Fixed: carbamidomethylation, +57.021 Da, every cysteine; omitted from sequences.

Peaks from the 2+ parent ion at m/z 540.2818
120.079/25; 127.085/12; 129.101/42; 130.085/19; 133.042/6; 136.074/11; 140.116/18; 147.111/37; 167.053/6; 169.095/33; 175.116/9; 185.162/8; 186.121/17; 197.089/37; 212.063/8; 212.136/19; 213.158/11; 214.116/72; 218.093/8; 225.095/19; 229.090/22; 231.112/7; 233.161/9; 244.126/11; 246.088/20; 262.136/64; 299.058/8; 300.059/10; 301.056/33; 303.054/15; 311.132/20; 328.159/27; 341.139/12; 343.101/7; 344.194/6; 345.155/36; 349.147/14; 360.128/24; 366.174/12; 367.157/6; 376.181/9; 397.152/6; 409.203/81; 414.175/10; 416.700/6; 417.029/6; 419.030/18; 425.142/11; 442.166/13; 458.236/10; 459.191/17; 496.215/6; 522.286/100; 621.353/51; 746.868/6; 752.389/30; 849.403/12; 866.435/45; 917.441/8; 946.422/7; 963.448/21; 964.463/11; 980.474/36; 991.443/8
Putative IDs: {"VNNMVLFDK": 0.99}
Monoisotopic mass: 1078.5481 Da; Mass error: +0.9 ppm; Matched intensity: 72%; Bond coverage: 8 of 8; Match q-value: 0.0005
Peak labels:
F immonium: 120.079
y1-H2O: 129.101
y1-NH3: 130.085
y1: 147.111
internal VL-CO: 185.162
a2: 186.121
b2-NH3: 197.089
internal VL: 213.158
b2: 214.116
internal NM-CO: 218.093
internal NN: 229.090
internal MV: 231.112
y2-H2O: 244.126
internal NM: 246.088
y2: 262.136
b3-NH3: 311.132
b3: 328.159
internal MVL: 344.194
internal NMV: 345.155
internal NNM: 360.128
internal LFD: 376.181
y3: 409.203
b4-NH3: 442.166
internal NMVL: 458.236
b4: 459.191
y4: 522.286
y5: 621.353
y6: 752.389
y7-NH3: 849.403
y7: 866.435
y8-NH3: 963.448
y8: 980.474

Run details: RNA-centric pull-down of plant proteins with RNA fragment baits; proteomic LC-MS/MS on an Orbitrap Exploris 480. Recorded for this sample: organism: Nicotiana benthamiana. Enzyme used for proteolysis: trypsin. The instrument was Orbitrap Exploris 480, and the fragmentation method was HCD.